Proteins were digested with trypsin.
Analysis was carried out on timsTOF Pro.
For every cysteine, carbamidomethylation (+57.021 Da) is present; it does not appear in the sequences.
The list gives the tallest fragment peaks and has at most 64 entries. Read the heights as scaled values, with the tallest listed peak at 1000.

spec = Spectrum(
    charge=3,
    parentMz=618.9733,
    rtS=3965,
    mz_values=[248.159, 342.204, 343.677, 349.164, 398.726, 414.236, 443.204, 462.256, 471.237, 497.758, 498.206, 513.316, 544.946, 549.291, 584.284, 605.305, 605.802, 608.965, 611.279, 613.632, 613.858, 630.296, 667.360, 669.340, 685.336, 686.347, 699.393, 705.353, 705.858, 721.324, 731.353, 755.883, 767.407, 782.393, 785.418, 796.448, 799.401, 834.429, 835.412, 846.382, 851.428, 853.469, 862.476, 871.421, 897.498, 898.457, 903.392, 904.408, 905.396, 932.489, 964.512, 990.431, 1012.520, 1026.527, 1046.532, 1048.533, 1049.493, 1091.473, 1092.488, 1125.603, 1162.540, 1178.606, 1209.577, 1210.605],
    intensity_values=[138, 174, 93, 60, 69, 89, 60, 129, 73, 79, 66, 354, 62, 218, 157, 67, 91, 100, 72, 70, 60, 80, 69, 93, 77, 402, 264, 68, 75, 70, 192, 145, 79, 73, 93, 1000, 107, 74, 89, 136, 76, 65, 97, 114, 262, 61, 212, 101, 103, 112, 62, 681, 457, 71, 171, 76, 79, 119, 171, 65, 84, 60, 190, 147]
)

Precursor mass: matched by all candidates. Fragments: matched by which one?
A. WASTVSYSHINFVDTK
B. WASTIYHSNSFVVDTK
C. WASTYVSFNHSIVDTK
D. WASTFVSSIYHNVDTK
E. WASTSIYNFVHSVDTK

E, namely WASTSIYNFVHSVDTK. How many b and y ions match? 5 for A, 5 for B, 5 for C, 5 for D and 13 for E.

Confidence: 0.99
Assignments: 248.159 [y2 +TK]; 462.256 [y4 +VD]; 549.291 [y5 +S]; 686.347 [y6 +H]; 343.677 [y6^2+]; 785.418 [y7 +V]; 932.489 [y8 +F]; 1046.532 [y9 +N]; 1209.577 [y10 +Y]; 605.305 [y10^2+]; 705.353 [y12^2+ +SI]; 755.883 [y13^2+ +T]; 799.401 [y14^2+ +S]; 767.407 [y7-H2O]; 846.382 [b15-NH3^2+]; 471.237 [int FVHS]; 605.802 [y10^2+ 13C]; 705.858 [y12^2+ 13C]